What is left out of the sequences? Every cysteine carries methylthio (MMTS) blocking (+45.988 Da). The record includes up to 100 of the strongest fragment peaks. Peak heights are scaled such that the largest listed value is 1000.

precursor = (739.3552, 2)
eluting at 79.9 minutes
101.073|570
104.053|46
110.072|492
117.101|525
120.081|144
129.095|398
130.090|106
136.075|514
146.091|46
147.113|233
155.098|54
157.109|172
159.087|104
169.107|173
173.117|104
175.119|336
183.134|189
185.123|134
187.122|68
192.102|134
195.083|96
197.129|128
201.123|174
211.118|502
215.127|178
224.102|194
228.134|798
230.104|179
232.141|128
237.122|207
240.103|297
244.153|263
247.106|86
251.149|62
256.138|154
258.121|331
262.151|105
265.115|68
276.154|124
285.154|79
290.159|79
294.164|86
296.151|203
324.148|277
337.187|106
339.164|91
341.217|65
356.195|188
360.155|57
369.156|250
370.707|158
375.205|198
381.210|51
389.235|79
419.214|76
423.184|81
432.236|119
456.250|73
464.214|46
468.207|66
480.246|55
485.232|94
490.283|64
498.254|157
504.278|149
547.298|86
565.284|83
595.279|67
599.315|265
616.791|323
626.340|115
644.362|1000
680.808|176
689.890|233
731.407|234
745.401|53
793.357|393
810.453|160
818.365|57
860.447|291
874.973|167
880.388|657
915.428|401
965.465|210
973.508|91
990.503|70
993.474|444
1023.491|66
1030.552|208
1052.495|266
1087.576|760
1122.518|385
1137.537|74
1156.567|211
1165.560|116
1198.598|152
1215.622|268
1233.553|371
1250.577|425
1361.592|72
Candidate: VQQELSCPGTLEK
Match probability: 99%
Mods: only the fixed ones
Elemental formula: C61H104N16O22S2
Precursor error: +0.4 ppm
Explained intensity: 31%
Backbone bonds with an ion: 11 of 12
From protein: Glutathione synthetase (GSS, A0A8V0ZV37)
Location: 328-340
Taxon: Gallus gallus
Order not shown by the fragments: V1-Q2
What each peak is: 147.11: y1 | 228.13: b2 | 276.15: y2 | 339.16: b3-NH3 | 356.20: b3 | 389.24: y3 | 468.21: b4-NH3 | 485.23: b4 | 490.28: y4 | 498.25: internal-PGTLE | 547.30: y5 | 616.79: y11-H2O++ | 626.34: y6-H2O | 644.36: y6 | 680.81: y12-H2O++ | 793.36: y7 | 880.39: y8 | 993.47: y9 | 1122.52: y10 | 1233.55: y11-NH3 | 1250.58: y11 | 1361.59: y12-NH3

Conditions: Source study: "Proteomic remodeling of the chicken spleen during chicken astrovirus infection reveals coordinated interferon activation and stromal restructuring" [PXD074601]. The origin of the sample is Gallus gallus. Recorded for this sample: strain: specific-pathogen-free White Leghorn; material: spleen; time: 4 days post-infection. Cleaved with trypsin. Analysis was carried out on Q Exactive.